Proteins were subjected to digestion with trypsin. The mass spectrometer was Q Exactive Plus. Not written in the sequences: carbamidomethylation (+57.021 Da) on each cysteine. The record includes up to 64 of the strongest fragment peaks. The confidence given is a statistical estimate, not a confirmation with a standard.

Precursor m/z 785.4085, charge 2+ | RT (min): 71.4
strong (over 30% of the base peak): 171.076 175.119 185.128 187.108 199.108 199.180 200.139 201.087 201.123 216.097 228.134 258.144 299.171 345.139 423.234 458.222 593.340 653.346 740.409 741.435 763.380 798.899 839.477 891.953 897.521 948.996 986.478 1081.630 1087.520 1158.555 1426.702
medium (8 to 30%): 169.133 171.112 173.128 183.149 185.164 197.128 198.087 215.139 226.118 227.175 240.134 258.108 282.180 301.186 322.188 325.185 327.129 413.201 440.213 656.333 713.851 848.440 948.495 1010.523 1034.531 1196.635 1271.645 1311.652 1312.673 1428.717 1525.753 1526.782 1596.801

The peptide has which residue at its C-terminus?
It is arginine (R).

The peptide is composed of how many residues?
Number of residues: 14.

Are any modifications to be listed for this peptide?
None.

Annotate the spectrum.
ion	m/z
y1	175.119
y2	322.188
y5	653.346
y8	986.478
y9	1087.520
y10	1158.555
y11	1271.645
b2	185.128
b3	299.171

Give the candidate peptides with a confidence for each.
1. ALNIATGEFPSFFR (0.99)